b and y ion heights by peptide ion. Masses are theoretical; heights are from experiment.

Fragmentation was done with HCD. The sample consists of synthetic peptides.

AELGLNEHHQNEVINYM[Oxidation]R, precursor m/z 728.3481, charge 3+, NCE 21
201.087	100	b2
565.273	25	b10(2+)
686.816	75	b12(2+)
712.345	75	y5
728.841	999	y11(2+)
736.350	100	b13(2+)
850.384	75	y13(2+)
906.926	50	y14(2+)
935.437	125	y15(2+)
991.979	100	y16(2+)

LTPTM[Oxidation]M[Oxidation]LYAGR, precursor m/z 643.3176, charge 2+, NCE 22
215.139	60	b2
536.252	999	y9(2+)
586.776	40	y10(2+)
1071.496	90	y9

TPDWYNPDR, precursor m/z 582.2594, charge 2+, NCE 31
175.119	360	y1
199.108	220	b2
290.146	20	y2
314.135	370	b3
387.199	440	y3
425.696	30	y6(2+)
500.214	110	b4
501.242	549	y4
531.736	779	y8(2+)
663.277	30	b5
664.305	989	y5
777.320	20	b6
850.384	899	y6
965.411	999	y7
989.400	10	b8
1062.464	140	y8

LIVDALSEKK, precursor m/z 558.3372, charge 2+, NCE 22
147.113	80	y1
227.175	549	b2
275.208	140	y2
326.244	90	b3
395.719	10	y7(2+)
404.250	10	y3
441.271	70	b4
445.253	430	y8(2+)
491.282	80	y4
501.795	130	y9(2+)
512.308	40	b5
604.366	80	y5
625.392	40	b6
675.404	140	y6
712.424	10	b7
790.430	310	y7
841.467	60	b8
889.499	999	y8
969.562	30	b9
1002.583	20	y9